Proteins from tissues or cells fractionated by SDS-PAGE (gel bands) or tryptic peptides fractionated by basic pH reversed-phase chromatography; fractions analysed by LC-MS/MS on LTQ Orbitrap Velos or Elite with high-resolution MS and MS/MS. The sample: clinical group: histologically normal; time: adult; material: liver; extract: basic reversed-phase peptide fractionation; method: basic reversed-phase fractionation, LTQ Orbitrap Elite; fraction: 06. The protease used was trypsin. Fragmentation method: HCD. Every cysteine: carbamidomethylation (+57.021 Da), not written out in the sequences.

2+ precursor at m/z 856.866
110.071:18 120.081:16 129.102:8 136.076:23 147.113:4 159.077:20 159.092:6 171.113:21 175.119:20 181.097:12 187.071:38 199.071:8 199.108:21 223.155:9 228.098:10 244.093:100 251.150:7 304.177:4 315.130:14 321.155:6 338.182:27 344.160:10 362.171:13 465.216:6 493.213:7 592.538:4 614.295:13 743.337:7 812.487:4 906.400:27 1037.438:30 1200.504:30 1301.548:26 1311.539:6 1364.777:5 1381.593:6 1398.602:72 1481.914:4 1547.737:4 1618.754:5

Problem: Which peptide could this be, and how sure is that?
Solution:
  DAGAPTYMYEFQ[Deamidated]YR: 0.99

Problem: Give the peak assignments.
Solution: 175.12 [y1]; 338.18 [y2]; 614.30 [y4]; 743.34 [y5]; 906.40 [y6]; 1037.44 [y7]; 1200.50 [y8]; 1301.55 [y9]; 1398.60 [y10]; 187.07 [b2]; 244.09 [b3]; 315.13 [b4]; 321.16 [y2-NH3]; 159.08 [a2]; 171.11 [internal-PT-CO]; 181.10 [internal-PT-H2O]; 199.11 [internal-PT]; 344.16 [internal-PTY-H2O]; 362.17 [internal-PTY]; 493.21 [internal-PTYM]; 120.08 [F immonium]; 136.08 [Y immonium]

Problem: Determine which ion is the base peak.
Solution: m/z 244.093 represents b3, namely the first 3 residues (DAG), charge 1+.

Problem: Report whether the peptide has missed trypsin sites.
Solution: None were missed.

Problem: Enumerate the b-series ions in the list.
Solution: b2, b3 and b4.